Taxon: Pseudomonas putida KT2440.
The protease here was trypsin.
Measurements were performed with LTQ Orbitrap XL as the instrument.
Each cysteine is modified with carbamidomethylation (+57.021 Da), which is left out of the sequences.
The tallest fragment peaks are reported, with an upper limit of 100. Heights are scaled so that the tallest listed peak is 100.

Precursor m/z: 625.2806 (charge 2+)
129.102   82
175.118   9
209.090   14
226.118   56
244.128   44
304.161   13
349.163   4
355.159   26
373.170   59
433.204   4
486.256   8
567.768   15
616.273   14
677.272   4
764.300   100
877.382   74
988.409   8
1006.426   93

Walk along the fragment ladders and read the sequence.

The neutral mass calculated from the precursor m/z 625.2806 and charge 2+ is 1248.547 Da.

Beginning at water plus a proton (19.018), read the y ions from the C-terminus:
y1 175.118: +156.100 = R
y2 304.161: +129.043 = E
y3 433.204: +129.043 = E
y5 677.272: +244.068 = possibly D + E
y6 764.300: +87.028 = S
y7 877.382: +113.082 = L/I
y8 1006.426: +129.044 = E
How far from the last y ion to MH+? 243.13 = possibly D + K, or R + S

b series read N-terminus first; origin at a proton (1.007):
b2 244.128: +243.121 = possibly D + K, or G + W, or R + S
b3 373.170: +129.042 = E
b4 486.256: +113.086 = L/I

Putting the steps together: [gap 243.121]ELS[gap 244.068]EER. This is not a full sequence. L stands for leucine or isoleucine, which have the same mass.

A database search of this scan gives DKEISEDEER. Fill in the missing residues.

243.121: DK, 243.122 by calculation
244.068: ED, 244.070 by calculation
The whole peptide comes to 1248.547 Da, against 1248.547 measured.

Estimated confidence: 99%
Ions assigned: y1 at 175.118, b2-H2O at 226.118, b2 at 244.128, y2 at 304.161, b3-H2O at 355.159, b3 at 373.170, y3 at 433.204, b4 at 486.256, y9++ at 567.768, p-H2O++ at 616.273, y5 at 677.272, y6 at 764.300, y7 at 877.382, y8-H2O at 988.409, y8 at 1006.426